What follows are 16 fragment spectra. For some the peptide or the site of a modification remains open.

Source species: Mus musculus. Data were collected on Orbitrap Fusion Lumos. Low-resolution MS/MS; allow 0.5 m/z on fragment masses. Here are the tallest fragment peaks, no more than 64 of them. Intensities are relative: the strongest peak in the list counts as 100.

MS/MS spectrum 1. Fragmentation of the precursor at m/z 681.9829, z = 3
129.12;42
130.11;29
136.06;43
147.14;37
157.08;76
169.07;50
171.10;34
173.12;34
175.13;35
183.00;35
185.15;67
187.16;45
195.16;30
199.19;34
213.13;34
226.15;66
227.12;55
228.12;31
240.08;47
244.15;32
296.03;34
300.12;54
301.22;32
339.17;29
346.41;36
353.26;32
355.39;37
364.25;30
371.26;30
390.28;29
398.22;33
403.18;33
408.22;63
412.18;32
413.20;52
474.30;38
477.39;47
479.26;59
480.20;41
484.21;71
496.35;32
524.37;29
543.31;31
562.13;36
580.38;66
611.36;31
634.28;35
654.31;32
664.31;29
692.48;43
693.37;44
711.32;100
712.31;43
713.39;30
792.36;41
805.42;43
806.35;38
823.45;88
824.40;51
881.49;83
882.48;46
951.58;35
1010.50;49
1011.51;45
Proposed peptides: no peptide assigned
Observed mass: 2042.927 Da

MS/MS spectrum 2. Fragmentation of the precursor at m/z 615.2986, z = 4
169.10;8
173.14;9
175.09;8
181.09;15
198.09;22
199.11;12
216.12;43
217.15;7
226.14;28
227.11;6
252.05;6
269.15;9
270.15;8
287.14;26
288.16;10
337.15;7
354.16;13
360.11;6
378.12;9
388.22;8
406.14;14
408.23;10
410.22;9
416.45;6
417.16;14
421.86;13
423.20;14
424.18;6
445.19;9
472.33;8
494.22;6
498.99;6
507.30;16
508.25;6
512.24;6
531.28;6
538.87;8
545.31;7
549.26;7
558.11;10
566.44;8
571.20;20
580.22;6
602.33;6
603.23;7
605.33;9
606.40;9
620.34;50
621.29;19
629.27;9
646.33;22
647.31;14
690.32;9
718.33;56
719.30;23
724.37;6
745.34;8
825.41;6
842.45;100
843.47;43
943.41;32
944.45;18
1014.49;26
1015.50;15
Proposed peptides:
1) LPS[Phospho]PTAAPQQSASQATPVTQGQGR (good)
PTMs: phosphorylation on S3
Chemical formula: C99H165N32O39P
Calculated monoisotopic mass: 2457.1649 Da
Bonds covered: 9 of 23
Species: Mus musculus
Observed mass: 2457.165 Da
What each peak is:
175.09,y1
417.16,y4
545.31,y5
646.33,y6
745.34,y7
842.45,y8
421.86,y8++
1014.49,y10
378.12,b3
718.33,b7
825.41,y8-NH3
549.26,b6-H3PO4
620.34,b7-H3PO4
566.44,b12-H3PO4++
690.32,a7
606.40,b12-H2O++ or y12-H2O++
629.27,b6-H2O or y6-NH3
943.41,b9 or y9
621.29,b7-H3PO4 isotope
719.30,b7 isotope
843.47,y8 isotope
1015.50,y10 isotope

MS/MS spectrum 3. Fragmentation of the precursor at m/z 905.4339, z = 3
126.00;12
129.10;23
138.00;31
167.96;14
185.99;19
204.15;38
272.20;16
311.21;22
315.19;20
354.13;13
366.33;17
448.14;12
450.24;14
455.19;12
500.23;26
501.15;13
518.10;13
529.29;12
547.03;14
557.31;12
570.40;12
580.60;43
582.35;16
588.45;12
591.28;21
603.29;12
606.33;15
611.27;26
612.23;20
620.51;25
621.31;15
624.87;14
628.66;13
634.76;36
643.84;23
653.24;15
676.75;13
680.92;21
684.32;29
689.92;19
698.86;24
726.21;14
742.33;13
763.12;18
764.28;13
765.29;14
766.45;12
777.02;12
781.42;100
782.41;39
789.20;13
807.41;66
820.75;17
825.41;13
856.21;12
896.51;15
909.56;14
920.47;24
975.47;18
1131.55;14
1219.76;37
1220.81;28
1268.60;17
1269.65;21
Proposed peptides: no confident match
Observed mass: 2713.280 Da

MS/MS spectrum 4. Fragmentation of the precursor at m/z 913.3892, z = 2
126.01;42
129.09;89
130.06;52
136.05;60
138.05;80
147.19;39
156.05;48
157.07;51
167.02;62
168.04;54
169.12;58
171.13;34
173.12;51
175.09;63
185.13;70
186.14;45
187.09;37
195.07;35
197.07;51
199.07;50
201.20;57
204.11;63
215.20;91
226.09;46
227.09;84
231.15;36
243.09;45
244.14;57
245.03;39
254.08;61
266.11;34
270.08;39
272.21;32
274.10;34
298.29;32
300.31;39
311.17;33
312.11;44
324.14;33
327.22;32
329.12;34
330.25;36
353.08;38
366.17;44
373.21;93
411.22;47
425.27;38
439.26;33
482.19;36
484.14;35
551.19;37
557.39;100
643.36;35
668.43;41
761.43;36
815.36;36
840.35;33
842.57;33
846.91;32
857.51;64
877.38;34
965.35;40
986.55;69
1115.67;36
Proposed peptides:
1) ELSLS[Phospho]TEEGNEPSPEK (fair)
2) ELSLST[Phospho]EEGNEPSPEK (speculative)
3) ELS[Phospho]LSTEEGNEPSPEK (speculative)
These differ only in where the modification sits.
Species: Mus musculus
Observed mass: 1824.764 Da
What each peak is, assuming the first:
147.19,y1
373.21,y3
557.39,y5
857.51,y8
986.55,y9
1115.67,y10
243.09,b2
330.25,b3
840.35,b7
215.20,a2

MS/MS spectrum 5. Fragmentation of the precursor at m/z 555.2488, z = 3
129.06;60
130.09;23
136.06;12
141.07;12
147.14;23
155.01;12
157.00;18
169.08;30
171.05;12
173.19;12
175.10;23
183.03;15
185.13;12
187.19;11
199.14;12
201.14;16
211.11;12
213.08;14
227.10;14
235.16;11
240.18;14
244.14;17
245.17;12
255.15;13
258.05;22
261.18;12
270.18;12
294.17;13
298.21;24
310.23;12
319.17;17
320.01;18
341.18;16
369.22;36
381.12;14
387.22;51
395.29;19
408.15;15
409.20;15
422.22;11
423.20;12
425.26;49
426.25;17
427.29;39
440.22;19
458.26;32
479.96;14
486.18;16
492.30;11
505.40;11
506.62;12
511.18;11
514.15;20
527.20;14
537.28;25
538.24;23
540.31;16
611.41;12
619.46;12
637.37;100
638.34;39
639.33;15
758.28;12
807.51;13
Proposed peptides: unidentified
Observed mass: 1662.725 Da

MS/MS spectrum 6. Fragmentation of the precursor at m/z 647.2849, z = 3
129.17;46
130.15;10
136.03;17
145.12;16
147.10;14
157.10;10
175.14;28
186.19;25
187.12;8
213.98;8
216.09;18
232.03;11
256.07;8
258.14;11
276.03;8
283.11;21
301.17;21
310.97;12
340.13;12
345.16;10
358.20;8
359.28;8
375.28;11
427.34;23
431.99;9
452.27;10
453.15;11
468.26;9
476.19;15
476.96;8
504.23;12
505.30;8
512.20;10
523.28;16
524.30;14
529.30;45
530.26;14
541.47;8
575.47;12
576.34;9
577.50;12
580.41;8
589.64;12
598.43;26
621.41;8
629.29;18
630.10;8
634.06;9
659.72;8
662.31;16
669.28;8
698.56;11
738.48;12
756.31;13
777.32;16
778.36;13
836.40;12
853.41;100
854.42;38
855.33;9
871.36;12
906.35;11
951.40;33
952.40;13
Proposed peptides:
1) SGSSQELDGKPSAS[Phospho]PQER (firm)
PTMs: phosphorylation on S14
Chemical formula: C74H123N24O35P
Calculated monoisotopic mass: 1938.8320 Da
Bonds covered: 6 of 17
Species: Mus musculus
Observed mass: 1938.833 Da
What each peak is:
175.14,y1
529.30,y4
951.40,y8
476.19,y8++
541.47,y14+++
145.12,b2
232.03,b3
157.10,y1-H2O
669.28,y6-H3PO4
756.31,y7-H3PO4
836.40,y7-H2O
853.41,y8-H3PO4
577.50,y11-H3PO4++
634.06,y12-H3PO4++
698.56,y13-H3PO4++
301.17,b4-H2O
530.26,y4 isotope
952.40,y8 isotope

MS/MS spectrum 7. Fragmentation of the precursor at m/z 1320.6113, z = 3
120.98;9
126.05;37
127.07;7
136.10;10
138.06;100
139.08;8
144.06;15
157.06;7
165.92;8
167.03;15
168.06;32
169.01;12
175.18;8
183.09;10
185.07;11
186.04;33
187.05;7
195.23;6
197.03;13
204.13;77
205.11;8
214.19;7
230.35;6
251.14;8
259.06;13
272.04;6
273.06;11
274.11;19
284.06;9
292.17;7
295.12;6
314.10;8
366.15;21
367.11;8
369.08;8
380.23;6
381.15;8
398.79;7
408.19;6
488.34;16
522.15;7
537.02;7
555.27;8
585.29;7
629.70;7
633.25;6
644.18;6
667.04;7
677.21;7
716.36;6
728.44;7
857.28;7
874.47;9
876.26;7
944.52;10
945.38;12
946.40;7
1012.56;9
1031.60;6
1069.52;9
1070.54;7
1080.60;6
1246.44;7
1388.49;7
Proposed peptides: none found
Observed mass: 3958.812 Da

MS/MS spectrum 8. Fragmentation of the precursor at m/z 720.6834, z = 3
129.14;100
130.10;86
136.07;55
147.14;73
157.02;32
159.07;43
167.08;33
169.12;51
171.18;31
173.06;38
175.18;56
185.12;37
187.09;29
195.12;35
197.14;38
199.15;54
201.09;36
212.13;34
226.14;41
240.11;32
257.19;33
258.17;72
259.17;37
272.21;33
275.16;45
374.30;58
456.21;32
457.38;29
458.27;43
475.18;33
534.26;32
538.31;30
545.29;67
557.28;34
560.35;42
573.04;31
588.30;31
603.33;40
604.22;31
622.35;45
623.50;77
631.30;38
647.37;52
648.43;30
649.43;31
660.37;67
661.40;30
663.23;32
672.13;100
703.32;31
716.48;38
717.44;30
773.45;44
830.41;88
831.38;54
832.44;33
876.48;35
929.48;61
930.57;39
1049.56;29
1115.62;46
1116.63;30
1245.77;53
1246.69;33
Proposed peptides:
1) KPTEFIGGVSS[Phospho]TTQSWVQK (tentative)
2) KPTEFIGGVSST[Phospho]TQSWVQK (speculative)
3) KPTEFIGGVS[Phospho]STTQSWVQK (speculative)
These differ only in where the modification sits.
Species: Mus musculus
Observed mass: 2159.028 Da
What each peak is, assuming the first:
147.14,y1
275.16,y2
374.30,y3
560.35,y4
647.37,y5
876.48,y7
573.04,y9++
226.14,b2
456.21,b4
603.33,b5
716.48,b6
773.45,b7
830.41,b8
929.48,b9
129.14,y1-H2O
257.19,y2-H2O
159.07,immonium W
831.38,b8 isotope
930.57,b9 isotope

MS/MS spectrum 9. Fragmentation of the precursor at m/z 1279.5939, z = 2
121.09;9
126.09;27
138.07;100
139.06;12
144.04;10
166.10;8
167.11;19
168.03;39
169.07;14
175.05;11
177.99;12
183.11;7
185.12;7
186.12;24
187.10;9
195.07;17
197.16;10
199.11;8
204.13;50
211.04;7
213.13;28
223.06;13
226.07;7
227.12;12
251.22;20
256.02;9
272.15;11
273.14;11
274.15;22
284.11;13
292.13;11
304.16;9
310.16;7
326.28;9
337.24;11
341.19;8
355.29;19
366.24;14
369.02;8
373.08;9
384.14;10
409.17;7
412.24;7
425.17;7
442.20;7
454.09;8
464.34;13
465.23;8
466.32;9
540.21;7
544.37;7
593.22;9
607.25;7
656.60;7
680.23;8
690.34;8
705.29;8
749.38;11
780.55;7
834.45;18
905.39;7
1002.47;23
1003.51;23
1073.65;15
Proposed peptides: unidentified
Observed mass: 2557.173 Da

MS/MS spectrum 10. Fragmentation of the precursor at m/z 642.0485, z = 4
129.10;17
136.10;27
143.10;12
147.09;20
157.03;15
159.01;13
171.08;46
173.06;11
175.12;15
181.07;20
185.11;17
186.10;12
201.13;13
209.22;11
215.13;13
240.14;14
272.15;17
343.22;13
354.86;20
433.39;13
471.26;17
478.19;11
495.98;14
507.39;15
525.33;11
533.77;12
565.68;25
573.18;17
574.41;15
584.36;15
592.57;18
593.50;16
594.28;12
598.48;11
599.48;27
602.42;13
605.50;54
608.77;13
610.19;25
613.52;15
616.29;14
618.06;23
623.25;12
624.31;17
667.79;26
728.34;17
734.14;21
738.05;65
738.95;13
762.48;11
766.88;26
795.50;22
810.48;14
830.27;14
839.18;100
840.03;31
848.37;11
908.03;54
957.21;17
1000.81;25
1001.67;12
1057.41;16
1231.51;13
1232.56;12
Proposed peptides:
1) ST[Phospho]PSLSVHSDSRPPSSTYQQAPR (fair)
2) S[Phospho]TPSLSVHSDSRPPSSTYQQAPR (speculative)
These differ only in where the modification sits.
Species: Mus musculus
Observed mass: 2564.165 Da
What each peak is, assuming the first:
175.12,y1
272.15,y2
343.22,y3
471.26,y4
762.48,y6
1231.51,y11
616.29,y11++
738.05,y13++
795.50,y14++
839.18,y15++
605.50,y16+++
957.21,y17++
1000.81,y18++
1057.41,y19++
157.03,y1-H2O
171.08,b2-H3PO4
599.48,y5 or y16-H2O+++
667.79,b12++ or b13-H3PO4++
136.10,immonium Y
1232.56,y11 isotope

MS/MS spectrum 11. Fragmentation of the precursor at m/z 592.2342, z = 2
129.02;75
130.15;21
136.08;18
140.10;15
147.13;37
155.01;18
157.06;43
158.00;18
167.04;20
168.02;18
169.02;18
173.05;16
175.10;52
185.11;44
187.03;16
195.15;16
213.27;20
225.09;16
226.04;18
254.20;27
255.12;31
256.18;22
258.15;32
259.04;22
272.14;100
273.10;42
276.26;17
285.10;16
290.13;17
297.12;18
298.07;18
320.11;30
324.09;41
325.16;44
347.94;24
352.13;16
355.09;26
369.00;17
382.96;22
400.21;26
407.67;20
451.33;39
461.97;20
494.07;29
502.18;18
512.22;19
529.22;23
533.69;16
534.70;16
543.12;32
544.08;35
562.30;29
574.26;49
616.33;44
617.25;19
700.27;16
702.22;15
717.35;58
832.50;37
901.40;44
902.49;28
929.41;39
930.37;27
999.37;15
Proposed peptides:
1) SPS[Phospho]DTSEQPR (firm)
PTMs: phosphorylation on S3
Chemical formula: C43H71N14O23P
Calculated monoisotopic mass: 1182.4554 Da
Bonds covered: 8 of 9
Species: Mus musculus
Observed mass: 1182.454 Da
What each peak is:
175.10,y1
272.14,y2
400.21,y3
529.22,y4
616.33,y5
717.35,y6
832.50,y7
999.37,y8
185.11,b2
352.13,b3
512.22,y4-NH3
901.40,y8-H3PO4
451.33,y8-H3PO4++
167.04,b2-H2O
157.06,a2
324.09,a3
254.20,y2-H2O or b3-H3PO4
543.12,precursor-H3PO4++
617.25,y5 isotope
902.49,y8-H3PO4 isotope

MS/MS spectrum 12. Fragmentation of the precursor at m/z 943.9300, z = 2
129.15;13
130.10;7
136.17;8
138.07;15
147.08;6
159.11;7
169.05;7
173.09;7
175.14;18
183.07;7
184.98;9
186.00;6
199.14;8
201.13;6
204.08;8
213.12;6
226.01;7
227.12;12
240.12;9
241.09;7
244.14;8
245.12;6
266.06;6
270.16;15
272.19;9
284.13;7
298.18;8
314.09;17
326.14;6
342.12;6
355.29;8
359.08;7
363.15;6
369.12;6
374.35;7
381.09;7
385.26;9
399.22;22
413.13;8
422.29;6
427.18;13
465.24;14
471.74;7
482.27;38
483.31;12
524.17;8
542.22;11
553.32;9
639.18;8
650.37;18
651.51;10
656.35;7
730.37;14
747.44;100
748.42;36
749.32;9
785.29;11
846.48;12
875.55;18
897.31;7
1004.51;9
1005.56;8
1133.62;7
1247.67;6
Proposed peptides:
1) [Acetyl]-SDS[Phospho]LDNEEKPPAPPLR (good)
2) [Acetyl]-S[Phospho]DSLDNEEKPPAPPLR (speculative)
These differ only in where the modification sits.
PTMs: acetylation on the N-terminus and phosphorylation on S3
Chemical formula: C77H124N21O32P
Calculated monoisotopic mass: 1885.8459 Da
Bonds covered: 10 of 15
Species: Mus musculus
Observed mass: 1885.845 Da
What each peak is, assuming the first:
175.14,y1
385.26,y3
482.27,y4
553.32,y5
650.37,y6
747.44,y7
875.55,y8
1004.51,y9
1133.62,y10
1247.67,y11
270.16,y2-H2O
465.24,y4-NH3
730.37,y7-NH3
227.12,b2-H2O
314.09,b3-H3PO4
427.18,b4-H3PO4
542.22,b5-H3PO4
656.35,b6-H3PO4
785.29,b7-H3PO4
483.31,y4 isotope
651.51,y6 isotope
748.42,y7 isotope

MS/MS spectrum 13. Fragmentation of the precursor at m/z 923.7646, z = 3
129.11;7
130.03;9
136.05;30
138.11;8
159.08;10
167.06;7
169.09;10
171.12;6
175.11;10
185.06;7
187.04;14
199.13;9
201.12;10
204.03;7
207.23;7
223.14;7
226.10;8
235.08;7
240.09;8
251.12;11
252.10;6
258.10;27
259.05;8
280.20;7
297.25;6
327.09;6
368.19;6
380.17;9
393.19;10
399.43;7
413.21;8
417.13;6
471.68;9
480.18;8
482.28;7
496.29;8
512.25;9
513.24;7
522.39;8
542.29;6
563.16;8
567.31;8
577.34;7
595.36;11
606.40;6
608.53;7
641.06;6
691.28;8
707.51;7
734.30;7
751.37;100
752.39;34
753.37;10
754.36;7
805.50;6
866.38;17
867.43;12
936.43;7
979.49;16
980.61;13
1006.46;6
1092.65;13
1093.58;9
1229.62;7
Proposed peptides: unidentified
Observed mass: 2768.272 Da

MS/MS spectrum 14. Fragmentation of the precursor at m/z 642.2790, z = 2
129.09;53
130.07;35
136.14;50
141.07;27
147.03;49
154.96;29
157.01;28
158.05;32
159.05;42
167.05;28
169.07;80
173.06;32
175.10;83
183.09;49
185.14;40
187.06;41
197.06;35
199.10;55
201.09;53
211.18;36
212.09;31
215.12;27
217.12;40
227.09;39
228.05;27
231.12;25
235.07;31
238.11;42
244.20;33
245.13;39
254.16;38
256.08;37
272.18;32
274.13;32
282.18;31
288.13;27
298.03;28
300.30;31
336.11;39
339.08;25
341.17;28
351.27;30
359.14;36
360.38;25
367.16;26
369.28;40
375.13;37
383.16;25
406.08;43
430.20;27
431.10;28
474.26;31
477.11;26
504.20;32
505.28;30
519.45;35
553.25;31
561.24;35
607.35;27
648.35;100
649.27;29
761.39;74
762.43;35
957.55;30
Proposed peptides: unknown
Observed mass: 1282.543 Da

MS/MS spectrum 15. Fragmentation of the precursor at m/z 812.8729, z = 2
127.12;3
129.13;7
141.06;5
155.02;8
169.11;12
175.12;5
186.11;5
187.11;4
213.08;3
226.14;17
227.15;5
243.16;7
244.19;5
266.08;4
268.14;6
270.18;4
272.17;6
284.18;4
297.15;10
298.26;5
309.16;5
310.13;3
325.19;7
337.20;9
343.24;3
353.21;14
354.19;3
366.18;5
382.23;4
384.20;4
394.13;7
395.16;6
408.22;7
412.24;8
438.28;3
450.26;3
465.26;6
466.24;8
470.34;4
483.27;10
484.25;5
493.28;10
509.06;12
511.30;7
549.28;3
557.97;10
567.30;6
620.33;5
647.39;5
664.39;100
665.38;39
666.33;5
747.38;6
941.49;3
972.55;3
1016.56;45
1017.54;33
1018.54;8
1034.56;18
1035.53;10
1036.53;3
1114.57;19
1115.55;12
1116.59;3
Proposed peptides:
1) GEGPAVPGDT[Phospho]PPPTPR (firm)
PTMs: phosphorylation on T10
Chemical formula: C67H106N19O26P
Calculated monoisotopic mass: 1623.7294 Da
Bonds covered: 10 of 15
Species: Mus musculus
Observed mass: 1623.731 Da
What each peak is:
175.12,y1
272.17,y2
470.34,y4
567.30,y5
664.39,y6
1017.54,y9
1114.57,y10
557.97,y10++
187.11,b2
244.19,b3
412.24,b5
511.30,b6
747.38,y7-H3PO4
1016.56,y10-H3PO4
169.11,b2-H2O
226.14,b3-H2O
394.13,b5-H2O
493.28,b6-H2O
384.20,a5
483.27,a6
509.06,y10-H3PO4++ or y9++
1018.54,y9 isotope

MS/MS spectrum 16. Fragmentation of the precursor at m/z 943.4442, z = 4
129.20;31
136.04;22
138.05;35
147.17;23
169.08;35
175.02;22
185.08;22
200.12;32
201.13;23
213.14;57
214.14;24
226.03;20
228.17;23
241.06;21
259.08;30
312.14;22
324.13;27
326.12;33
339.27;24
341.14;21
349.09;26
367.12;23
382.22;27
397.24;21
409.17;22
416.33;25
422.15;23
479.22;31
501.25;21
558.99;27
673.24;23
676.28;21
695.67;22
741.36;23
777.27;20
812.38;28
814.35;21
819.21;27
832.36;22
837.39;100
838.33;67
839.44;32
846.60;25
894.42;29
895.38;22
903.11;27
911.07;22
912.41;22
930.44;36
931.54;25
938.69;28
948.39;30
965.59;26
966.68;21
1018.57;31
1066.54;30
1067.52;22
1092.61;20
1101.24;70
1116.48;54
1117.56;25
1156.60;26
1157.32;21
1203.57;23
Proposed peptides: none found
Observed mass: 3769.748 Da